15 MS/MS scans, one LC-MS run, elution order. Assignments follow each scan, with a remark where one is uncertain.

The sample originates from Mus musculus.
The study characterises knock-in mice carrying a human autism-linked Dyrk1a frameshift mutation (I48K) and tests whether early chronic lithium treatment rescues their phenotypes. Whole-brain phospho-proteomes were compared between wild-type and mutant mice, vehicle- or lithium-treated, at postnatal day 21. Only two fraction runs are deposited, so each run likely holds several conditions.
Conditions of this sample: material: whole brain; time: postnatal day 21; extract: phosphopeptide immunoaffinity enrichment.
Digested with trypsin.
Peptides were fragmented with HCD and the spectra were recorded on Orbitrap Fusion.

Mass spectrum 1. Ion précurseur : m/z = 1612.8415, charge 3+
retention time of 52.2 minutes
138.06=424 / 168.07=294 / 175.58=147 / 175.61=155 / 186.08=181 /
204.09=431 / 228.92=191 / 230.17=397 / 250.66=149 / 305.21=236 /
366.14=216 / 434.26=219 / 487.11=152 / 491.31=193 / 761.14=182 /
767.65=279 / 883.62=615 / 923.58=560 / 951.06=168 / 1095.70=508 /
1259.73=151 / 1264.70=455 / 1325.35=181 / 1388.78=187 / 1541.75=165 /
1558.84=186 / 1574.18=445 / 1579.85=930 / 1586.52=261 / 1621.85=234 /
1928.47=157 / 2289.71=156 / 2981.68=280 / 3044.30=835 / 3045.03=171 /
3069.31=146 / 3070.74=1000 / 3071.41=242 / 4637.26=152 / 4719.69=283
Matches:
#1 (+304.21)-EGK(+304.21)PEDEVEPEDEEK(+304.21)S(+79.97)DEDEK(+304.21)PDK(+304.21)K(+304.21) with an M+1 precursor | 90%
Calculated mass: 4834.4928 Da
Share of listed intensity explained: 35%
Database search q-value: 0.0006
Order not shown by the fragments: G2-K3, P4-D6, E7-E9, P10-D17, E18-K21, P22-D23
Matched peaks:
883.62  y_2 +K(+304.21)K(+304.21)
1095.70  y_4 +PD
951.06  y_8++
434.26  b_1 +(+304.21)-E
923.58  b_3 +GK(+304.21)
1264.70  b_6 +PED
1621.85  b_9 +EVE
491.31  y_3-NH3++
1558.84  y_16-H3PO4++
1579.85  prec-H3PO4+++
305.21  cleaved tag

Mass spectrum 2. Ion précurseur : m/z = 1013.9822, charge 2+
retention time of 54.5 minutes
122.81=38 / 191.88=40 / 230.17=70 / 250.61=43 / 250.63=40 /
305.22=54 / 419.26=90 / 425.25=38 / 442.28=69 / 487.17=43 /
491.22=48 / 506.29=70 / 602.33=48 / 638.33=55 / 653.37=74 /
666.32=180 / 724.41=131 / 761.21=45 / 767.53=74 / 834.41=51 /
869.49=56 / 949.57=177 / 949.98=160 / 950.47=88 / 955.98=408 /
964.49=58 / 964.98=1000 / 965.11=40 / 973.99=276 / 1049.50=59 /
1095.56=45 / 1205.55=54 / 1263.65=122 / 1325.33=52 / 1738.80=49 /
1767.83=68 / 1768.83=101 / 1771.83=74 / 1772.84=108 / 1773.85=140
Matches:
#1 (+304.21)-NSC(+57.02)PAGSASS(+79.97)APNPLGR | 75%
#2 (+304.21)-NSC(+57.02)PAGSAS(+79.97)SAPNPLGR | 20%
Matched peaks (top candidate):
442.28  y_4
653.37  y_6 +PN
724.41  y_7 +A
419.26  b_1 +(+304.21)-N
506.29  b_2 +S
666.32  b_3 +C(+57.02)
834.41  b_5 +PA
1049.50  b_8 +GSA
425.25  y_4-NH3
1095.56  y_12-H3PO4
1263.65  y_14-H3PO4
1205.55  b_10-H3PO4
638.33  a_3
964.98  prec-H3PO4++
305.22  cleaved tag

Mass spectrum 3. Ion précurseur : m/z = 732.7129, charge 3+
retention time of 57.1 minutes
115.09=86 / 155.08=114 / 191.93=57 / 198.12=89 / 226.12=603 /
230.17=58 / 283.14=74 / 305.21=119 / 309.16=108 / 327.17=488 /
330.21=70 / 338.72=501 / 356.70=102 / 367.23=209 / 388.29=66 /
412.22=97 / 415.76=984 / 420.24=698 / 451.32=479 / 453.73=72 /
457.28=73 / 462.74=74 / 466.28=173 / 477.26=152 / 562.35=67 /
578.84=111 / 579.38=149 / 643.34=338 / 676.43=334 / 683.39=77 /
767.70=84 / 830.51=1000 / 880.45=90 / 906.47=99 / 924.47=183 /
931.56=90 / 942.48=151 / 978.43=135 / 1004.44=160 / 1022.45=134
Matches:
#1 (+304.21)-N(+0.98)GPS(+79.97)PTTPQTPGPQK(+304.21) | 90%
Calculated mass: 2195.1121 Da
Share of listed intensity explained: 84%
Order not shown by the fragments: P3-T7, P8-Q9
Matched peaks:
451.32  y_1 +K(+304.21)
579.38  y_2 +Q
676.43  y_3 +P
338.72  y_3++
367.23  y_4++ +G
830.51  y_5 +P
415.76  y_5++
931.56  y_6 +T
466.28  y_6++
578.84  y_8++ +PQ
420.24  b_1 +(+304.21)-N(+0.98)
477.26  b_2 +G
562.35  y_2-NH3
330.21  y_3-NH3++
457.28  y_6-H2O++
643.34  b_4-H3PO4
942.48  b_7-H3PO4
1022.45  b_7-H2O
155.08  internal GP
198.12  internal PQ-CO
226.12  internal PQ
283.14  internal GPQ
309.16  internal TPQ-H2O
327.17  internal TPQ
305.21  cleaved tag

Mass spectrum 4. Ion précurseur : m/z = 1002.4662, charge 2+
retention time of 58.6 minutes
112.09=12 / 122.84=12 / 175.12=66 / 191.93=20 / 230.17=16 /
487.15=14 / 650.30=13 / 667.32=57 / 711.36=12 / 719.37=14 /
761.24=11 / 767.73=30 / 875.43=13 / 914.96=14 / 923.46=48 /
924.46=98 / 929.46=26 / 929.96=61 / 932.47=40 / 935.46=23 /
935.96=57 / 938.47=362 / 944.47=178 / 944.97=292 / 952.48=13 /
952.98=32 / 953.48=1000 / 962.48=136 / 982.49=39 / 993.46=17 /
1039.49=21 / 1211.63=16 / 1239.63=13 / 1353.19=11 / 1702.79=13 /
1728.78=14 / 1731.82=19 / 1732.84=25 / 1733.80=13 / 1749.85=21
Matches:
#1 (+304.21)-SYS(+79.97)SRN(+0.98)GSIPTYMR | 85%
#2 other | 15%
Calculated mass: 2002.9144 Da
Share of listed intensity explained: 49%
Order not shown by the fragments: S1-R5, G7-I9, P10-M13
Matched peaks:
175.12  y_1 +R
667.32  y_5
924.46  y_8 +GSI
1039.49  y_9 +N(+0.98)
650.30  y_5-NH3
711.36  b_4-H3PO4
982.49  b_6-H3PO4
1239.63  b_9-H3PO4
719.37  b_11-H3PO4++
1731.82  b_13-H3PO4
953.48  prec-H3PO4++
993.46  prec-H2O++
112.09  R-NH3 immonium
1732.84  b_13-H3PO4 M+1

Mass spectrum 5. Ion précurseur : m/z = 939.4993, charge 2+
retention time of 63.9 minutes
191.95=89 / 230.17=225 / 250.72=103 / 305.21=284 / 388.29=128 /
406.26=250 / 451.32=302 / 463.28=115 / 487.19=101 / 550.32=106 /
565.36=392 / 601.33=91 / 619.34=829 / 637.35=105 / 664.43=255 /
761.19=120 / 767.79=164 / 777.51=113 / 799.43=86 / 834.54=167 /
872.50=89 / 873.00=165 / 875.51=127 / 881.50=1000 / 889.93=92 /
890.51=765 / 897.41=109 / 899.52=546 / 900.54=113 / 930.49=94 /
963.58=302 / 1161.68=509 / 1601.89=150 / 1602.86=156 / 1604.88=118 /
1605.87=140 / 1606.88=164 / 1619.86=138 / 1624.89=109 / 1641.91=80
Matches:
#1 (+304.21)-TGSSPT(+79.97)Q(+0.98)GIVNK(+304.21) | 55%
#2 (+304.21)-TGSS(+79.97)PTQGIVNK(+304.21) with an M+1 precursor | 20%
#3 (+304.21)-TGSSPT(+79.97)QGIVNK(+304.21) with an M+1 precursor | 10%
Matched peaks (top candidate):
451.32  y_1 +K(+304.21)
565.36  y_2 +N
664.43  y_3 +V
777.51  y_4 +I
834.54  y_5 +G
963.58  y_6 +Q(+0.98)
406.26  b_1 +(+304.21)-T
463.28  b_2 +G
550.32  b_3 +S
637.35  b_4 +S
619.34  b_4-H2O
897.41  b_6-H2O
890.51  prec-H3PO4++
930.49  prec-H2O++
305.21  cleaved tag

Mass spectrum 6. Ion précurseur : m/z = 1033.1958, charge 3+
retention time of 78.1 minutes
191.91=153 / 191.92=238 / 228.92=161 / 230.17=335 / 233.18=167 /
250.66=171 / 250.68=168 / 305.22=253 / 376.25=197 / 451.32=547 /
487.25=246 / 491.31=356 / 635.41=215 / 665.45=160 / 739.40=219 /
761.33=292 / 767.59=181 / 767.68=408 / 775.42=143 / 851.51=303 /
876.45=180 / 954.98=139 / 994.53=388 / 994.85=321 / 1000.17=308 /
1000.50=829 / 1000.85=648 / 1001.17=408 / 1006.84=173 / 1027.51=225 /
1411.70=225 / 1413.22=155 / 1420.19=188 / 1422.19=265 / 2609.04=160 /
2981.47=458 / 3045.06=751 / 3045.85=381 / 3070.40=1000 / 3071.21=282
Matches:
#1 (+304.21)-IK(+304.21)PDENEDSDSS(+79.97)LQGETLK(+304.21) | 45%
#2 (+304.21)-IK(+304.21)PDENEDSDS(+79.97)SLQGETLK(+304.21) | 35%
#3 (+304.21)-IK(+304.21)PDENEDS(+79.97)DSSLQGETLK(+304.21) | 5%
#4 other | 15%
Matched peaks (top candidate):
451.32  y_1 +K(+304.21)
665.45  y_3 +TL
851.51  y_5 +GE
775.42  b_8++
876.45  b_10++ +SD
1027.51  prec-NH3+++
305.22  cleaved tag

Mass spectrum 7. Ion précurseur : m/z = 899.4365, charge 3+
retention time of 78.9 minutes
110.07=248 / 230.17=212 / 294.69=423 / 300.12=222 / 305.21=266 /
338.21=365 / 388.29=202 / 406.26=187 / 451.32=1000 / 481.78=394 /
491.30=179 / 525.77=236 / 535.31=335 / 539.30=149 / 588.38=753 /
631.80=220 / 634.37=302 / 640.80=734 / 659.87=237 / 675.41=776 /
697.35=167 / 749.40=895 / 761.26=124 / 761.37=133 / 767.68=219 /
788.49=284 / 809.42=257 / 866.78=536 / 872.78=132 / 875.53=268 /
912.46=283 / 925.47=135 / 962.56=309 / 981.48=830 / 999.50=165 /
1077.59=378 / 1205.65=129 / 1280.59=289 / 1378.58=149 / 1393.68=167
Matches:
#1 (+304.21)-TEVDYS(+79.97)PSDIQDSSLSHK(+304.21) | 90%
#2 (+304.21)-TEVDYSPS(+79.97)DIQDSSLSHK(+304.21) | 10%
Calculated mass: 2695.2875 Da
Share of listed intensity explained: 80%
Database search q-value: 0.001
Order not shown by the fragments: P7-D9
Matched peaks (top candidate):
451.32  y_1 +K(+304.21)
588.38  y_2 +H
294.69  y_2++
675.41  y_3 +S
338.21  y_3++
788.49  y_4 +L
875.53  y_5 +S
962.56  y_6 +S
481.78  y_6++
1077.59  y_7 +D
539.30  y_7++
1205.65  y_8 +Q
659.87  y_9++ +I
809.42  y_12++ +PSD
406.26  b_1 +(+304.21)-T
535.31  b_2 +E
634.37  b_3 +V
749.40  b_4 +D
912.46  b_5 +Y
1378.58  b_9
925.47  y_14-H3PO4++
981.48  b_6-H3PO4
1280.59  b_9-H3PO4
1393.68  b_10-H3PO4
866.78  prec-H3PO4+++
300.12  internal PSD
110.07  H immonium
305.21  cleaved tag

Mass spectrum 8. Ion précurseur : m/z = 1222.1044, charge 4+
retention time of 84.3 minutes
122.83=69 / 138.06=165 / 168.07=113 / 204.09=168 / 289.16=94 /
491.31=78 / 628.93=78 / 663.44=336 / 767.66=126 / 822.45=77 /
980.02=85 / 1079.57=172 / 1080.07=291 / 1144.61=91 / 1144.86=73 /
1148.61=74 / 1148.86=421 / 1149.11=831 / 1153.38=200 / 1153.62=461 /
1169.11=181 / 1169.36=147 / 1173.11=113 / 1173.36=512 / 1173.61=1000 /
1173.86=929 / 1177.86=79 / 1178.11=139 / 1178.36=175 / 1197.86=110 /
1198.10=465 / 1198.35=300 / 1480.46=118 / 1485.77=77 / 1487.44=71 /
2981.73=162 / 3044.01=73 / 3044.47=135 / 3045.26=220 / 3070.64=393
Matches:
#1 (+304.21)-SK(+304.21)K(+304.21)S(+79.97)PS(+79.97)S(+79.97)ESEAENVDAQPQSTVRPEEIPPIPENR | 20%
#2 (+304.21)-SK(+304.21)K(+304.21)S(+79.97)PS(+79.97)SES(+79.97)EAENVDAQPQSTVRPEEIPPIPENR | 20%
#3 (+304.21)-SK(+304.21)K(+304.21)S(+79.97)PSS(+79.97)ES(+79.97)EAENVDAQPQSTVRPEEIPPIPENR | 15%
#4 other | 45%
Matched peaks (top candidate):
289.16  y_2 +NR
822.45  y_7
980.02  y_17++
1079.57  y_19++ +AQ
628.93  b_3++ +(+304.21)-SK(+304.21)K(+304.21)
1178.11  y_21-NH3++
663.44  b_4-H3PO4++
1080.07  y_19++ M+1

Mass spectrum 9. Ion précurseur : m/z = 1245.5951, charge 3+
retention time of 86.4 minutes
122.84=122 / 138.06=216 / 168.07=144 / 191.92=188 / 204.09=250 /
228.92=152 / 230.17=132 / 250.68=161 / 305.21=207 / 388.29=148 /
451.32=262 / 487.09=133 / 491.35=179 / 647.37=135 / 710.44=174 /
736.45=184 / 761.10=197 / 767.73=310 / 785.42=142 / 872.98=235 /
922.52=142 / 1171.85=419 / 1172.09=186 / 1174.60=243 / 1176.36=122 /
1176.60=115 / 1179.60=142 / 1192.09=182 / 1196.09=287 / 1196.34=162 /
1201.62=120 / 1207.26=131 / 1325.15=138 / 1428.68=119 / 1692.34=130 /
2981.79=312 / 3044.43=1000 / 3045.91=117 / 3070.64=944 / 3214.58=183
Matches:
#1 (+304.21)-NLDSS(+79.97)PETSSSM(+15.99)SS(+79.97)VPHSSSIANLQTASK(+304.21) with an M+1 precursor | 10%
#2 (+304.21)-NLDS(+79.97)S(+79.97)PETSSSM(+15.99)SSVPHSSSIANLQTASK(+304.21) with an M+1 precursor | 5%
#3 (+304.21)-NLDSS(+79.97)PETSSS(+79.97)M(+15.99)SSVPHSSSIANLQTASK(+304.21) with an M+1 precursor | 5%
#4 (+304.21)-NLDSS(+79.97)PETSS(+79.97)SM(+15.99)SSVPHSSSIANLQTASK(+304.21) with an M+1 precursor | 5%
#5 other | 75%
Matched peaks (top candidate):
451.32  y_1 +K(+304.21)
710.44  y_4 +TAS
872.98  y_14++
922.52  y_15++ +V
647.37  b_3 +(+304.21)-NLD
305.21  cleaved tag

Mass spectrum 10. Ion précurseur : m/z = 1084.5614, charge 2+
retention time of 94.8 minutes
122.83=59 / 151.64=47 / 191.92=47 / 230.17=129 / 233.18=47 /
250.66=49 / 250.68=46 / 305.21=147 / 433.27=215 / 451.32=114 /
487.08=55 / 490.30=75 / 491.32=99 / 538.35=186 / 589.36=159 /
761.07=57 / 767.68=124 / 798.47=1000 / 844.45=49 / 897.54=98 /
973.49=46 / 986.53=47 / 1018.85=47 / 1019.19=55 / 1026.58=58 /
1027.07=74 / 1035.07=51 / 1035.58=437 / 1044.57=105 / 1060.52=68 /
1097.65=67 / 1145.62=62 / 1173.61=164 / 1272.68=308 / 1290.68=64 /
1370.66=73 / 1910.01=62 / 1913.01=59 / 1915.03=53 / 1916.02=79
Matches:
#1 (+304.21)-QGVGS(+79.97)EESLVPYSK(+304.21) | 99%
Calculated mass: 2167.1059 Da
Share of listed intensity explained: 67%
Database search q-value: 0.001
Order not shown by the fragments: G4-E7, S8-L9, P11-Y12
Matched peaks:
451.32  y_1 +K(+304.21)
538.35  y_2 +S
798.47  y_4 +PY
897.54  y_5 +V
1097.65  y_7 +SL
433.27  b_1 +(+304.21)-Q
490.30  b_2 +G
589.36  b_3 +V
1370.66  b_10
844.45  b_6-H3PO4
973.49  b_7-H3PO4
1060.52  b_8-H3PO4
1173.61  b_9-H3PO4
1272.68  b_10-H3PO4
1035.58  prec-H3PO4++
305.21  cleaved tag

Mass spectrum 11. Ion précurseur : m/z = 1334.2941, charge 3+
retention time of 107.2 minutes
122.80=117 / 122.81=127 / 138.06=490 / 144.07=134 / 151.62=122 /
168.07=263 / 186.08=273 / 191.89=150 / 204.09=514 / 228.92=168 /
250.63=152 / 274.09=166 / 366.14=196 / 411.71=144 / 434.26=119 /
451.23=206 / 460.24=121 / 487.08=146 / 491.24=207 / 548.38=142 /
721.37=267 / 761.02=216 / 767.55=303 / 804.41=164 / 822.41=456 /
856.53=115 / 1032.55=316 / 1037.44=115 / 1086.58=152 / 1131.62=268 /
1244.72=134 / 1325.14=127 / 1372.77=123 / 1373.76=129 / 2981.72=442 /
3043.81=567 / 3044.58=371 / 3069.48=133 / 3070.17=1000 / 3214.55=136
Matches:
#1 (+304.21)-EATDTPIVIQPASATETTQLTADS(+79.97)HPSYHTDGFN with an M+1 precursor | 20%
#2 (+304.21)-EATDTPIVIQPAS(+79.97)ATETTQLTADSHPSYHTDGFN with an M+1 precursor | 10%
#3 (+304.21)-EATDTPIVIQPASATETTQLT(+79.97)ADSHPSYHTDGFN with an M+1 precursor | 5%
#4 (+304.21)-EATDTPIVIQPASATETT(+79.97)QLTADSHPSYHTDGFN with an M+1 precursor | 5%
#5 other | 60%
Matched peaks (top candidate):
1037.44  y_9
434.26  b_1 +(+304.21)-E
721.37  b_4 +ATD
822.41  b_5 +T
1032.55  b_7 +PI
1131.62  b_8 +V
1244.72  b_9 +I
1372.77  b_10 +Q
804.41  b_5-H2O

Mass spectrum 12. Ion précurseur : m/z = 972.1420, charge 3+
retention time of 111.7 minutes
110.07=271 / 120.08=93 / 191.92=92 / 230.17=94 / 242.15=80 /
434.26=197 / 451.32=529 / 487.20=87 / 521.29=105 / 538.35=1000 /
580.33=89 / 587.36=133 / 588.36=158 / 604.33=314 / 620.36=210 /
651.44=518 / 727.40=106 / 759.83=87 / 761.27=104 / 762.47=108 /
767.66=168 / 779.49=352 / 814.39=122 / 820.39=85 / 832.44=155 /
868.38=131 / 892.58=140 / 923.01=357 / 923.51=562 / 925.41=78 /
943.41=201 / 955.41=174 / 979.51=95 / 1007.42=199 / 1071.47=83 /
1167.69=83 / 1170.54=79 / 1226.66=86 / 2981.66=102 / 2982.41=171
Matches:
#1 (+304.21)-ETS(+79.97)PSSNNSSEELSSTLQLSK(+304.21) with an M+1 precursor | 40%
#2 (+304.21)-ETS(+79.97)PSSNN(+0.98)SSEELSSTLQLSK(+304.21) | 25%
#3 (+304.21)-ETS(+79.97)PSSN(+0.98)NSSEELSSTLQLSK(+304.21) | 20%
#4 other | 15%
Matched peaks (top candidate):
451.32  y_1 +K(+304.21)
538.35  y_2 +S
651.44  y_3 +L
779.49  y_4 +Q
892.58  y_5 +L
1167.69  y_8 +SST
434.26  b_1 +(+304.21)-E
762.47  y_4-NH3
604.33  b_3-H3PO4
868.38  b_5-H2O
955.41  b_6-H2O
242.15  internal LQ

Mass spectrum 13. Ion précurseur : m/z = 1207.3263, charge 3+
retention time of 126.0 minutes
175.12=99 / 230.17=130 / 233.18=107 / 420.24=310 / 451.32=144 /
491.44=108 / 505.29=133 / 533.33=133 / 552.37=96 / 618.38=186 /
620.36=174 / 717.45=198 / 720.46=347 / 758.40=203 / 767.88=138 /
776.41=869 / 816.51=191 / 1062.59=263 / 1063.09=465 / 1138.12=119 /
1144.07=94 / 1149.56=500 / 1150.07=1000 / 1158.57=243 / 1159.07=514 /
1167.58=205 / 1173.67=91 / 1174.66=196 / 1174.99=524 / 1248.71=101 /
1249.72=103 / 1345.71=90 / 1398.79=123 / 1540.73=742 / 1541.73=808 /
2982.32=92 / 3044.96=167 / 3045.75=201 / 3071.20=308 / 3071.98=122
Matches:
#1 (+304.21)-AELVVIEDAAT(+79.97)PREPAPLNGSAAELPATK(+304.21) with an M+1 precursor | 90%
Calculated mass: 3617.9203 Da
Share of listed intensity explained: 18%
Order not shown by the fragments: A1-E2, I6-D8, A9-N19, G20-L25, P26-A27
Matched peaks:
451.32  y_1 +K(+304.21)
552.37  y_2 +T
720.46  y_4 +PA
1248.71  y_10
505.29  b_2 +(+304.21)-AE
618.38  b_3 +L
717.45  b_4 +V
816.51  b_5 +V
1173.67  b_8 +IED
1174.66  y_9-NH3
1398.79  b_11-H3PO4
1249.72  y_10 M+1

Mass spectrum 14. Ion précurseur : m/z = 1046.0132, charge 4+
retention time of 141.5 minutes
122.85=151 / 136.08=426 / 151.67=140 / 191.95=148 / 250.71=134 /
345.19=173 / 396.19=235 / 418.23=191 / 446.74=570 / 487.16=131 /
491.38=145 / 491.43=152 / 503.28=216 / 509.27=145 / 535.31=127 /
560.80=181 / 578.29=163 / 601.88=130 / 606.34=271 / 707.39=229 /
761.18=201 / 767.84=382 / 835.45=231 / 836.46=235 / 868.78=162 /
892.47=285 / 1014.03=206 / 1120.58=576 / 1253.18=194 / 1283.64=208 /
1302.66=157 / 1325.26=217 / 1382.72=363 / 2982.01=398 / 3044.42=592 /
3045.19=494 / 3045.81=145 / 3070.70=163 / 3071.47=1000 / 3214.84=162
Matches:
#1 (+304.21)-TEATQGLDYVPSAGTIS(+79.97)PTS(+79.97)S(+79.97)LEEDK(+304.21)GFK(+304.21) | 15%
#2 (+304.21)-TEATQGLDYVPS(+79.97)AGTIS(+79.97)PTS(+79.97)SLEEDK(+304.21)GFK(+304.21) | 10%
#3 (+304.21)-TEATQGLDYVPS(+79.97)AGTIS(+79.97)PTSS(+79.97)LEEDK(+304.21)GFK(+304.21) | 10%
#4 (+304.21)-TEATQGLDYVPSAGT(+79.97)IS(+79.97)PTS(+79.97)SLEEDK(+304.21)GFK(+304.21) | 10%
#5 other | 55%
Matched peaks (top candidate):
601.88  y_5++
535.31  b_2 +(+304.21)-TE
606.34  b_3 +A
707.39  b_4 +T
835.45  b_5 +Q
892.47  b_6 +G
1120.58  b_8 +LD
1283.64  b_9 +Y
1382.72  b_10 +V
3044.42  y_21-NH3
136.08  Y immonium
836.46  b_5 M+1

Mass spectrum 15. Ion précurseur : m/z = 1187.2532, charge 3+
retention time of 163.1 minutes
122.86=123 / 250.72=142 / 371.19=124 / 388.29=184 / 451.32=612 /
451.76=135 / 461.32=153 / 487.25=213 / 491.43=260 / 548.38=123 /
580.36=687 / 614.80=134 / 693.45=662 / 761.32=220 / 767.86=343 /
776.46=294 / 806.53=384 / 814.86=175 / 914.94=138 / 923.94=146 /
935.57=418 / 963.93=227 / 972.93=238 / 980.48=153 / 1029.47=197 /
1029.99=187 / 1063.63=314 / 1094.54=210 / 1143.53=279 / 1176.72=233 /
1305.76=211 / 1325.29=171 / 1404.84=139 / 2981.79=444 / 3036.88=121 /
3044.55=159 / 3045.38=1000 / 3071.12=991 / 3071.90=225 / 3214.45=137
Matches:
#1 (+304.21)-RLS(+79.97)N(+0.98)GSIDS(+79.97)TDDTSQIVELQELLEK(+304.21) | 90%
Calculated mass: 3558.7240 Da
Share of listed intensity explained: 45%
Order not shown by the fragments: L2-D8, S9-I16
Matched peaks:
451.32  y_1 +K(+304.21)
580.36  y_2 +E
693.45  y_3 +L
806.53  y_4 +L
935.57  y_5 +E
1063.63  y_6 +Q
1176.72  y_7 +L
1305.76  y_8 +E
1404.84  y_9 +V
461.32  b_1 +(+304.21)-R
614.80  b_8++
451.76  b_6-H3PO4++
814.86  b_12-H3PO4++
972.93  b_15-H3PO4++
1029.47  b_16-H3PO4++
1143.53  b_18-H3PO4++
371.19  internal ELQ